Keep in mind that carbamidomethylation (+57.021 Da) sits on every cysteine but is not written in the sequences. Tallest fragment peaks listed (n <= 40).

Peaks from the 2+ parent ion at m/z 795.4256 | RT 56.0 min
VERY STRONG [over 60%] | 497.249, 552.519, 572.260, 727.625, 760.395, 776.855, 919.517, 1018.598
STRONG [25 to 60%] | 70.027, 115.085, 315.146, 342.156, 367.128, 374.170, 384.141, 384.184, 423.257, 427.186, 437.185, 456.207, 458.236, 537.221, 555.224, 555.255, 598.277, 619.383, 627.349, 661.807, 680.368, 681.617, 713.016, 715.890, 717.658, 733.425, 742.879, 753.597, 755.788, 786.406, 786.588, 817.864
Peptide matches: {"AANSEVVSVNPVYLK": "90%"}
Mods: none
Error: -5.9 ppm
Matched intensity: 24%
Source protein: Peptidase M20 dimerisation domain-containing protein (L484_020178, W9QVS6)
Protein positions: 277-291
Measured neutral mass: 1588.837 Da
Order not shown by the fragments: A1-V6, S8-V9, P11-V12, Y13-K15
Interpreted peaks:
* 919.517 = y8
* 572.260 = b6
* 1018.598 = y9
* 733.425 = y6
* 115.085 = a2
* 619.383 = y5
* 715.890 = y13-NH3++
* 423.257 = y3

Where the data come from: The specimen is from Morus alba. The peptides result from digestion with trypsin. Mass spectrometer: 6550 iFunnel Q-TOF LC/MS. Fragmentation method: CID.